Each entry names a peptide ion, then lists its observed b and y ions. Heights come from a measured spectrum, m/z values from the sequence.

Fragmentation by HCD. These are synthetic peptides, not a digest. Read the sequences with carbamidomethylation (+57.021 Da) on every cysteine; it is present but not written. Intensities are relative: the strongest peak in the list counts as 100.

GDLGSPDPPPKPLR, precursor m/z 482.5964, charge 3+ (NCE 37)
• 173.056 -- 4 <b_2>
• 175.119 -- 4 <y_1>
• 193.132 -- 1 <y_3²⁺>
• 257.179 -- 1 <y_4²⁺>
• 286.140 -- 2 <b_3>
• 288.203 -- 1 <y_2>
• 305.705 -- 9 <y_5²⁺>
• 343.161 -- 1 <b_4>
• 354.232 -- 64 <y_6²⁺>
• 385.256 -- 10 <y_3>
• 402.758 -- 100 <y_7²⁺>
• 430.193 -- 1 <b_5>
• 508.798 -- 2 <y_9²⁺>
• 513.351 -- 2 <y_4>
• 552.314 -- 1 <y_10²⁺>
• 580.825 -- 1 <y_11²⁺>
• 610.404 -- 35 <y_5>
• 707.456 -- 25 <y_6>
• 804.509 -- 29 <y_7>
• 919.536 -- 1 <y_8>

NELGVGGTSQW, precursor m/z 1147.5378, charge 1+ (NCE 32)
• 205.097 -- 7 <y_1>
• 244.093 -- 86 <b_2>
• 333.156 -- 35 <y_2>
• 357.177 -- 56 <b_3>
• 414.198 -- 100 <b_4>
• 420.188 -- 14 <y_3>
• 513.267 -- 25 <b_5>
• 521.235 -- 4 <y_4>
• 570.288 -- 8 <b_6>
• 578.257 -- 4 <y_5>
• 627.310 -- 8 <b_7>
• 635.278 -- 19 <y_6>
• 728.357 -- 8 <b_8>
• 734.347 -- 7 <y_7>
• 791.368 -- 10 <y_8>
• 815.389 -- 3 <b_9>
• 904.452 -- 6 <y_9>
• 943.448 -- 2 <b_10>

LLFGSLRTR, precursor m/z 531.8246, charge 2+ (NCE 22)
• 175.119 -- 49 <y_1>
• 227.175 -- 64 <b_2>
• 276.167 -- 18 <y_2>
• 418.741 -- 100 <y_7²⁺>
• 475.283 -- 33 <y_8²⁺>
• 689.405 -- 24 <y_6>
• 836.474 -- 67 <y_7>
• 888.530 -- 22 <b_8>

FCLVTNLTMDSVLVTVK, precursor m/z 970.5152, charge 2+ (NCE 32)
• 147.113 -- 83 <y_1>
• 308.106 -- 99 <b_2>
• 347.229 -- 44 <y_3>
• 421.190 -- 100 <b_3>
• 446.297 -- 35 <y_4>
• 559.381 -- 31 <y_5>
• 860.509 -- 27 <y_8>
• 1092.597 -- 76 <y_10>
• 1205.681 -- 38 <y_11>
• 1319.724 -- 28 <y_12>
• 1420.772 -- 72 <y_13>

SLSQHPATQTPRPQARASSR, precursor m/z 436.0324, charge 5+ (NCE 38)
• 175.119 -- 7 <y_1>
• 201.123 -- 7 <b_2>
• 324.183 -- 1 <y_6²⁺>
• 349.183 -- 2 <y_3>
• 420.220 -- 3 <y_4>
• 436.738 -- 11 <y_8²⁺>
• 485.931 -- 8 <y_13³⁺>
• 509.610 -- 15 <y_14³⁺>
• 541.961 -- 100 <y_15³⁺>
• 563.315 -- 3 <y_10²⁺>
• 587.647 -- 2 <y_16³⁺>
• 613.839 -- 2 <y_11²⁺>
• 677.869 -- 2 <y_12²⁺>
• 728.392 -- 7 <y_13²⁺>
• 763.911 -- 7 <y_14²⁺>
• 812.437 -- 5 <y_15²⁺>

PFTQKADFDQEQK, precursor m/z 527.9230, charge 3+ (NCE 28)
• 147.113 -- 18 <y_1>
• 245.128 -- 26 <b_2>
• 275.171 -- 13 <y_2>
• 337.187 -- 8 <b_6²⁺>
• 346.176 -- 5 <b_3>
• 394.701 -- 22 <b_7²⁺>
• 404.214 -- 4 <y_3>
• 468.235 -- 5 <b_8²⁺>
• 474.235 -- 6 <b_4>
• 525.748 -- 18 <b_9²⁺>
• 532.273 -- 18 <y_4>
• 554.767 -- 8 <y_9²⁺>
• 589.777 -- 5 <b_10²⁺>
• 618.796 -- 8 <y_10²⁺>
• 647.299 -- 16 <y_5>
• 654.299 -- 15 <b_11²⁺>
• 669.320 -- 100 <y_11²⁺>
• 742.854 -- 97 <y_12²⁺>
• 794.368 -- 20 <y_6>
• 909.395 -- 16 <y_7>
• 980.432 -- 16 <y_8>
• 1108.527 -- 5 <y_9>

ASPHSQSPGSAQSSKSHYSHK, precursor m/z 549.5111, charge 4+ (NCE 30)
• 159.076 -- 24 <b_2>
• 348.159 -- 14 <b_7²⁺>
• 500.911 -- 81 <y_14³⁺>
• 529.922 -- 11 <y_15³⁺>
• 530.762 -- 28 <y_9²⁺>
• 594.791 -- 25 <y_10²⁺>
• 630.310 -- 26 <y_11²⁺>
• 673.826 -- 23 <y_12²⁺>
• 679.656 -- 68 <y_19³⁺>
• 695.311 -- 40 <b_7>
• 702.337 -- 56 <y_13²⁺>
• 708.667 -- 11 <y_20³⁺>
• 750.863 -- 100 <y_14²⁺>
• 794.379 -- 10 <y_15²⁺>

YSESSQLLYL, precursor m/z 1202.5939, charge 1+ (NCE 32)
• 251.103 -- 29 <b_2>
• 295.165 -- 22 <y_2>
• 380.145 -- 31 <b_3>
• 467.177 -- 32 <b_4>
• 554.209 -- 16 <b_5>
• 682.268 -- 51 <b_6>
• 795.352 -- 100 <b_7>
• 908.436 -- 27 <b_8>

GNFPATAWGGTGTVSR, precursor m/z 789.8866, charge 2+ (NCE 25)
• 172.072 -- 11 <b_2>
• 175.119 -- 1 <y_1>
• 262.151 -- 4 <y_2>
• 319.140 -- 11 <b_3>
• 361.219 -- 1 <y_3>
• 416.193 -- 2 <b_4>
• 462.267 -- 1 <y_4>
• 487.230 -- 2 <b_5>
• 519.289 -- 4 <y_5>
• 546.775 -- 1 <y_11²⁺>
• 588.278 -- 5 <b_6>
• 620.336 -- 3 <y_6>
• 630.820 -- 100 <y_13²⁺>
• 659.315 -- 10 <b_7>
• 677.358 -- 8 <y_7>
• 704.354 -- 36 <y_14²⁺>
• 734.379 -- 37 <y_8>
• 761.376 -- 12 <y_15²⁺>
• 845.394 -- 6 <b_8>
• 902.416 -- 2 <b_9>
• 920.458 -- 43 <y_9>
• 991.496 -- 22 <y_10>
• 1092.543 -- 19 <y_11>
• 1163.580 -- 8 <y_12>
• 1260.633 -- 35 <y_13>

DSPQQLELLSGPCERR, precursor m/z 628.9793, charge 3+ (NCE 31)
• 166.114 -- 7 <y_2²⁺>
• 175.119 -- 3 <y_1>
• 203.066 -- 8 <b_2>
• 331.220 -- 4 <y_2>
• 387.687 -- 3 <y_6²⁺>
• 431.203 -- 5 <y_7²⁺>
• 487.745 -- 8 <y_8²⁺>
• 544.287 -- 16 <y_9²⁺>
• 608.809 -- 35 <y_10²⁺>
• 665.351 -- 59 <y_11²⁺>
• 729.380 -- 100 <y_12²⁺>
• 793.409 -- 57 <y_13²⁺>
• 841.936 -- 80 <y_14²⁺>
• 861.400 -- 1 <y_7>

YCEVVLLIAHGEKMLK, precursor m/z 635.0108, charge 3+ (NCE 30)
• 147.113 -- 13 <y_1>
• 260.197 -- 9 <y_2>
• 324.101 -- 46 <b_2>
• 391.237 -- 5 <y_3>
• 421.731 -- 9 <y_7²⁺>
• 453.144 -- 22 <b_3>
• 457.250 -- 6 <y_8²⁺>
• 513.792 -- 5 <y_9²⁺>
• 519.332 -- 3 <y_4>
• 552.212 -- 8 <b_4>
• 570.334 -- 12 <y_10²⁺>
• 626.876 -- 27 <y_11²⁺>
• 676.410 -- 46 <y_12²⁺>
• 705.396 -- 18 <y_6>
• 725.944 -- 44 <y_13²⁺>
• 790.466 -- 100 <y_14²⁺>
• 842.455 -- 24 <y_7>
• 870.481 -- 48 <y_15²⁺>
• 877.449 -- 2 <b_7>
• 913.492 -- 29 <y_8>
• 1026.576 -- 22 <y_9>
• 1139.661 -- 10 <y_10>
• 1252.745 -- 5 <y_11>
• 1351.813 -- 2 <y_12>

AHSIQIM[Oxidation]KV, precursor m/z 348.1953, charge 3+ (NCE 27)
• 118.086 -- 10 <y_1>
• 209.103 -- 95 <b_2>
• 246.181 -- 79 <y_2>
• 253.654 -- 10 <y_4²⁺>
• 269.143 -- 9 <b_5²⁺>
• 296.135 -- 76 <b_3>
• 393.217 -- 100 <y_3>
• 409.219 -- 52 <b_4>
• 506.301 -- 57 <y_4>
• 537.278 -- 43 <b_5>
• 634.359 -- 4 <y_5>
• 650.362 -- 6 <b_6>

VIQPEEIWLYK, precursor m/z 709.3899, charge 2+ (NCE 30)
• 147.113 -- 24 <y_1>
• 213.160 -- 65 <b_2>
• 310.176 -- 23 <y_2>
• 341.218 -- 44 <b_3>
• 423.260 -- 16 <y_3>
• 539.284 -- 21 <y_8²⁺>
• 603.314 -- 5 <y_9²⁺>
• 609.340 -- 34 <y_4>
• 722.424 -- 12 <y_5>
• 851.466 -- 10 <y_6>
• 980.509 -- 8 <y_7>
• 1077.562 -- 100 <y_8>
• 1205.620 -- 11 <y_9>

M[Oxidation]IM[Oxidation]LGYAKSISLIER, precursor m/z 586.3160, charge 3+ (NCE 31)
• 175.119 -- 16 <y_1>
• 261.127 -- 30 <b_2>
• 265.668 -- 2 <y_4²⁺>
• 304.162 -- 7 <y_2>
• 309.184 -- 2 <y_5²⁺>
• 408.162 -- 20 <b_3>
• 417.246 -- 19 <y_3>
• 508.809 -- 12 <y_9²⁺>
• 514.251 -- 6 <b_9²⁺>
• 521.246 -- 3 <b_4>
• 530.330 -- 20 <y_4>
• 578.268 -- 6 <b_5>
• 590.340 -- 10 <y_10²⁺>
• 617.362 -- 100 <y_5>
• 618.851 -- 48 <y_11²⁺>
• 675.393 -- 44 <y_12²⁺>
• 730.446 -- 33 <y_6>
• 741.331 -- 4 <b_6>
• 748.911 -- 89 <y_13²⁺>
• 805.453 -- 14 <y_14²⁺>
• 812.368 -- 6 <b_7>
• 817.478 -- 91 <y_7>
• 945.573 -- 19 <y_8>
• 1016.610 -- 15 <y_9>
• 1027.495 -- 2 <b_9>
• 1179.673 -- 3 <y_10>
• 1236.695 -- 8 <y_11>
• 1349.779 -- 2 <y_12>